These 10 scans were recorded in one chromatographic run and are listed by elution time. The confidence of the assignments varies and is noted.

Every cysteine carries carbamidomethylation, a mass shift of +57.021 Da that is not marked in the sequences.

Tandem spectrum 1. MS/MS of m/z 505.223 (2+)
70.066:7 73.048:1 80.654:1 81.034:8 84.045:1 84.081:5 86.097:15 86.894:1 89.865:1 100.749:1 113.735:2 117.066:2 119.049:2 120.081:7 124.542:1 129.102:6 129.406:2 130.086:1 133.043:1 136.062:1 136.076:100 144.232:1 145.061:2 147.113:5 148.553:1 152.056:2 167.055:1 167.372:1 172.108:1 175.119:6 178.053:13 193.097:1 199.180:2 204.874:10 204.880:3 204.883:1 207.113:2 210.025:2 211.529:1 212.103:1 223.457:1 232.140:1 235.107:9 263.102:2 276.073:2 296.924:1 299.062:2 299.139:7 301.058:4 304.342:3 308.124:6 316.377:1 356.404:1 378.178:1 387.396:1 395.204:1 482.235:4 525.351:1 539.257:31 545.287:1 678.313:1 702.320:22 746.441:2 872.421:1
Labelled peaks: y1 +R 175.119, y2 +G 232.140, y3 +Y 395.204, y4 +S 482.235, y5 +G 539.257, y6 +Y 702.320, b2 +SG 145.061, b3 +Y 308.124, y3-NH3 378.178, a2 117.066, imm. Y 136.076
Potential peptides:
1) SGYYGSYGR [very high, 99%]

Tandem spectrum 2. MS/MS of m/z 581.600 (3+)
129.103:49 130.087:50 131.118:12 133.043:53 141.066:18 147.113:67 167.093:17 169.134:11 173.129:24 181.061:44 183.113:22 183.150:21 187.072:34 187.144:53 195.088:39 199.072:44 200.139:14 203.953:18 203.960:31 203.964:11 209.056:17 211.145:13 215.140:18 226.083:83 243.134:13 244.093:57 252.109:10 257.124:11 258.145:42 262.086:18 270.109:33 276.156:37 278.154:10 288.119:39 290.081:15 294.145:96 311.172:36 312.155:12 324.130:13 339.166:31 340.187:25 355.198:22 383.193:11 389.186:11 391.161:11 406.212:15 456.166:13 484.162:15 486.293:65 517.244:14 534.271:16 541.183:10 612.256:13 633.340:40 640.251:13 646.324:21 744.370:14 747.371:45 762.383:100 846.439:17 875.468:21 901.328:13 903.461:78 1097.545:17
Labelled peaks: y1 +K 147.113, y2 +E 276.156, y4 +PL 486.293, y5 +C 646.324, y6 +T 747.371, y7 +V 846.439, y8 +G 903.461, y10 +GH 1097.545, b2 +EN 244.093, y1-H2O 129.103, y1-NH3 130.087, y2-H2O 258.145, b2-H2O 226.083, b3-H2O 339.166, internal GHG 252.109, internal EGH 324.130, internal PLE 340.187, internal CEGH 484.162, imm. C(cam) 133.043
Potential peptides:
1) ENICEGHGVTCPLEK [very high, 99%]
Likely also present: ADTIEVQQMK [z=2] - b2 187.072, y2 278.154, b3 288.119, y3 406.212, y4 534.271, y5 633.340, y6 762.383, y7 875.468

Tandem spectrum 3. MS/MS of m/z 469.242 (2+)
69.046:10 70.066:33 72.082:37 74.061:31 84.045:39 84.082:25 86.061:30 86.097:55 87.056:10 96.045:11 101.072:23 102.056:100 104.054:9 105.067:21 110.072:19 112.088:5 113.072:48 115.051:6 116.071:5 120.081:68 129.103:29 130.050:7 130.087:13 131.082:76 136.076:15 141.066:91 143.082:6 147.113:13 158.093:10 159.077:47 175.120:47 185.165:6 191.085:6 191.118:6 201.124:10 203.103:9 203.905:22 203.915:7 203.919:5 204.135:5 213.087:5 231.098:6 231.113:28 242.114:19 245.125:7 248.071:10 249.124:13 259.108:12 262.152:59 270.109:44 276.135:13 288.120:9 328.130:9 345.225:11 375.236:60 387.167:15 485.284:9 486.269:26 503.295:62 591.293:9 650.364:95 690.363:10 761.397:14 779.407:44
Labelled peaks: y1 +R 175.120, y2 +S 262.152, y3 +L 375.236, y4 +Q 503.295, y5 +F 650.364, y6 +E 779.407, b2 +GT 159.077, b3 +E 288.120, y1-NH3 158.093, y2-NH3 245.125, y4-H2O 485.284, y4-NH3 486.269, y6-H2O 761.397, b2-H2O 141.066, b3-H2O 270.109, a2 131.082, internal LS 201.124, internal TE-CO 203.103, internal TE-H2O 213.087, internal TE 231.098, internal FQ 276.135, imm. T 74.061, imm. E-H2O 84.045, imm. L/I 86.097, imm. Q 101.072, imm. E 102.056, imm. R-NH3 112.088, imm. F 120.081
Potential peptides:
1) GTEFQLSR [high, 95%]

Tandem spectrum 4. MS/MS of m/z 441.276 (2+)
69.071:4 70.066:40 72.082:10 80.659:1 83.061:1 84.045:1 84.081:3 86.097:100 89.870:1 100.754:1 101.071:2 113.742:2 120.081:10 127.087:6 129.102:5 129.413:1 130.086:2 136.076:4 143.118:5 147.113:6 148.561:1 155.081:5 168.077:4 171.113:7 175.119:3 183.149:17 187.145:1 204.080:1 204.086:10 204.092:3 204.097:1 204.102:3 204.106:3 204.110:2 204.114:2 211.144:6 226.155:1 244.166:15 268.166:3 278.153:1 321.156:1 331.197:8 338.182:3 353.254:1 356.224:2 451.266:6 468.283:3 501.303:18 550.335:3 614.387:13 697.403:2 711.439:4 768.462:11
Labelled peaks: y1 +K 147.113, y5 501.303, y6 +L 614.387, y7 +P 711.439, y7++ 356.224, y8 +G 768.462, b2 +IG 171.113, b3 +P 268.166, y1-H2O 129.102, y1-NH3 130.086, a2 143.118, internal GP-CO 127.087, internal GP 155.081, internal PL-CO 183.149, internal PL 211.144, imm. P 70.066, imm. K-NH3 84.081, imm. L/I 86.097
Potential peptides:
1) IGPLPISGK [moderate, 75%]
2) another sequence or form [very low, 25%]

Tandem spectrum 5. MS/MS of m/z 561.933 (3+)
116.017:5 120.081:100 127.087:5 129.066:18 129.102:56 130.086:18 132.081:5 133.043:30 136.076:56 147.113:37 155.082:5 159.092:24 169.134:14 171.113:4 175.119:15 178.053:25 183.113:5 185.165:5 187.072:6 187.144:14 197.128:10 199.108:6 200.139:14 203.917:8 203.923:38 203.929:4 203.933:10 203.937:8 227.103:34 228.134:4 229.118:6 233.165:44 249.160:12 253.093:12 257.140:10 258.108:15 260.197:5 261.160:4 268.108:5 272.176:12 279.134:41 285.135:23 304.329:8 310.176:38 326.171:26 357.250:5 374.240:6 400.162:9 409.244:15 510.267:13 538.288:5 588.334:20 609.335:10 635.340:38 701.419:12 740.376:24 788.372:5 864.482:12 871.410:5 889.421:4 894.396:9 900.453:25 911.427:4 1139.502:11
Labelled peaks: y1 +K 147.113, y2 +Y 310.176, y3 +V 409.244, y4 +E 538.288, y5 +P 635.340, y9 1139.502, b2 +LF 261.160, b6 788.372, b7 +T 889.421, y1-H2O 129.102, y1-NH3 130.086, b7-H2O 871.410, a2 233.165, internal PEV 326.171, internal FHD 400.162, imm. F 120.081, imm. C(cam) 133.043, imm. Y 136.076
Potential peptides:
1) LFFHDQTCPEVYK [very high, 99%]

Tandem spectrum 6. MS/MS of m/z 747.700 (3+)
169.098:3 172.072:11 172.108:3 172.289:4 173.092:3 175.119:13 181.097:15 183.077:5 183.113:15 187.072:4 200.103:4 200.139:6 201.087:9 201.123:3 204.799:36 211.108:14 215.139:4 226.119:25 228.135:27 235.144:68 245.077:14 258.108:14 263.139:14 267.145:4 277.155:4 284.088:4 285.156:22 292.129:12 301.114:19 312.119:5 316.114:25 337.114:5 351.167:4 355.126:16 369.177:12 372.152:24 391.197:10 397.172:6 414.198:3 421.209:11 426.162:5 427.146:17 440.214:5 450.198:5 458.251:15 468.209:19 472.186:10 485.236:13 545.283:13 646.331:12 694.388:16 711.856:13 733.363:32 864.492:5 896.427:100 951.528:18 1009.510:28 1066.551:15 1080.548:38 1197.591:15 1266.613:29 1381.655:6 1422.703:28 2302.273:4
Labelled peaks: y6 694.388, y8 +GI 864.492, y9 +S 951.528, y10 +D 1066.551, y11 +M 1197.591, y13 +PQ 1422.703, y13++ 711.856, b2 +VY 263.139, b3 +Q 391.197, a2 235.144, internal AED 316.114, internal PQMD 472.186
Potential peptides:
1) VYQAEDLPQMDSGIGQSFKK [high, 90%]
Likely also present: INGEAIYSTSPWR [z=2] - y1 175.119, b2 228.135, b3 285.156, b4 414.198, y3 458.251, b5 485.236, y4 545.283, y5 646.331, y6 733.363, y7 896.427, y8 1009.510, y9 1080.548, y11 1266.613

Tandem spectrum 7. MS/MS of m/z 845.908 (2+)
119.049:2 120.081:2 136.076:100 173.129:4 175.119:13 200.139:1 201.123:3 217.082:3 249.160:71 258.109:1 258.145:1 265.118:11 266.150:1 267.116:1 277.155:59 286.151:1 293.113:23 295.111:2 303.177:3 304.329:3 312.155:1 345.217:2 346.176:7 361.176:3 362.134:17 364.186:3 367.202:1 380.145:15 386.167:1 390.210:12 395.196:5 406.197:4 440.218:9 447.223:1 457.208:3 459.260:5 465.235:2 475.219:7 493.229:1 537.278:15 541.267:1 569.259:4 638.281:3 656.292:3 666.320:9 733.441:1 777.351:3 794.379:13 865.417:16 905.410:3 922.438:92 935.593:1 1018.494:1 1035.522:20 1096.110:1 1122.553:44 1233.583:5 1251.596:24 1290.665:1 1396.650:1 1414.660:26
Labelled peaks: y1 +R 175.119, y2 +Q 303.177, y3 +S 390.210, y4 +F 537.278, y5 +E 666.320, y6 +Q 794.379, y7 +A 865.417, y8 +G 922.438, y9 +I 1035.522, y10 +S 1122.553, y11 +E 1251.596, y12 +Y 1414.660, b2 +YL 277.155, b3 +Y 440.218, b4 +E 569.259, b5 +S 656.292, y2-NH3 286.151, y6-NH3 777.351, y8-NH3 905.410, y9-NH3 1018.494, y11-H2O 1233.583, y12-H2O 1396.650, b5-H2O 638.281, a2 249.160, a4 541.267, internal SI-CO 173.129, internal SI 201.123, internal ES 217.082, internal QE 258.109, internal SIG 258.145, internal YE-CO 265.118, internal YE 293.113, internal YES-H2O 362.134, internal YES 380.145, internal GAQE 386.167, internal LYE 406.197, internal LYES 493.229, imm. F 120.081, imm. Y 136.076
Potential peptides:
1) YLYESIGAQEFSQR [very high, 99%]

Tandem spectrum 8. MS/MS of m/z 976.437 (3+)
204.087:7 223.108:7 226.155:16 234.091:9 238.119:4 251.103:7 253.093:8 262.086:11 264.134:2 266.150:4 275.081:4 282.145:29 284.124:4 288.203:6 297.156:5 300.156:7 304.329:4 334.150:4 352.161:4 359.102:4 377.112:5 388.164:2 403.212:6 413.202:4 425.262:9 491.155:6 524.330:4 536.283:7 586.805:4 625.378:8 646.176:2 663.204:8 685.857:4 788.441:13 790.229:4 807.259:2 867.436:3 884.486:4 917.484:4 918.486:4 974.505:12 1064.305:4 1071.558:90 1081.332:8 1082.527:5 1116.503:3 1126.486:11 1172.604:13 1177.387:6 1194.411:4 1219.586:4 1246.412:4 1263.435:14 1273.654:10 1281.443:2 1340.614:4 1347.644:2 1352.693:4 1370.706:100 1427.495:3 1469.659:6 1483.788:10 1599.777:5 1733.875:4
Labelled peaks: y2 +IR 288.203, y3 +H 425.262, y4 +V 524.330, y5 +T 625.378, y6 +Y 788.441, y7 +E 917.484, y8 +G 974.505, y9 +P 1071.558, y9++ 536.283, y10 +T 1172.604, y10++ 586.805, y11 +T 1273.654, y12 +P 1370.706, y12++ 685.857, y13 +L 1483.788, y15 +SY 1733.875, b2 +CT 262.086, b3 +D 377.112, b4 +N 491.155, b6 +GD 663.204, b8 +GS 807.259, b10 +CN 1081.332, b11 +I 1194.411, b12 +S 1281.443, y12-H2O 1352.693, b3-H2O 359.102, b6-NH3 646.176, b8-NH3 790.229, b10-NH3 1064.305, b11-NH3 1177.387, b12-H2O 1263.435, b13-NH3 1427.495, a2 234.091, internal SY-CO 223.108, internal SY 251.103, internal CN 275.081, internal PTT-H2O 282.145, internal PGE 284.124, internal PTT 300.156, internal CNI 388.164, y7 iso1 918.486
Potential peptides:
1) CTDNGDGSCNISYLPTTPGEYTVHIR [very high, 99%]

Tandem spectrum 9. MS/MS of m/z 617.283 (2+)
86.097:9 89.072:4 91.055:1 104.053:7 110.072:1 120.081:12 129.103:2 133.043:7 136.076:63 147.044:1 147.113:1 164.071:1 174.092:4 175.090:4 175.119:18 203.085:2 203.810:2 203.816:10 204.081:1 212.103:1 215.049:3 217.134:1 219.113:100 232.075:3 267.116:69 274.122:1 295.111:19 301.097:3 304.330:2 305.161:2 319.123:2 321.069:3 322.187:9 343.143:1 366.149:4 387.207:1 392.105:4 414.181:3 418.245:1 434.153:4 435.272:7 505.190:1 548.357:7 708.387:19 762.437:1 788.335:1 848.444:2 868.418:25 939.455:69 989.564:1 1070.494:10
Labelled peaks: y1 +R 175.119, y2 +F 322.187, y3 +L 435.272, y4 +L 548.357, y5 +C 708.387, y6 +C 868.418, y7 +A 939.455, y8 +M 1070.494, b2 +YM 295.111, b3 +A 366.149, y2-NH3 305.161, y3-NH3 418.245, a2 267.116, internal MA-CO 175.090, internal MA 203.085, internal AC-CO 204.081, internal AC 232.075, internal CL 274.122, internal CC 321.069, internal CLL 387.207, internal ACC 392.105, internal CCL 434.153, internal ACCL 505.190, imm. L/I 86.097, imm. M 104.053, imm. F 120.081, imm. C(cam) 133.043, imm. Y 136.076
Potential peptides:
1) YMACCLLFR [very high, 99%]

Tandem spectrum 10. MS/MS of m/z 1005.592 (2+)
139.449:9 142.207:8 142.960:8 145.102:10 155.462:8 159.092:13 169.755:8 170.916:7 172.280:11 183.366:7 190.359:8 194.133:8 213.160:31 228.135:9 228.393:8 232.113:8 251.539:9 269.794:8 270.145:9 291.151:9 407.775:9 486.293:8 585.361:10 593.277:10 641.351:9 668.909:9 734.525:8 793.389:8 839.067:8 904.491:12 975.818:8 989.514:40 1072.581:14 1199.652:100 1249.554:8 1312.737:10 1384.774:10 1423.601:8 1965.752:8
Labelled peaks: y5 593.277, y7 +SL 793.389, y9 +PV 989.514, y11 +PI 1199.652, y12 +I 1312.737, b2 +VL 213.160
Potential peptides:
1) VLLSTLAIPIPVSLSETEK [high, 90%]

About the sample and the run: The enzyme used for digestion was trypsin. Spectra from Q Exactive.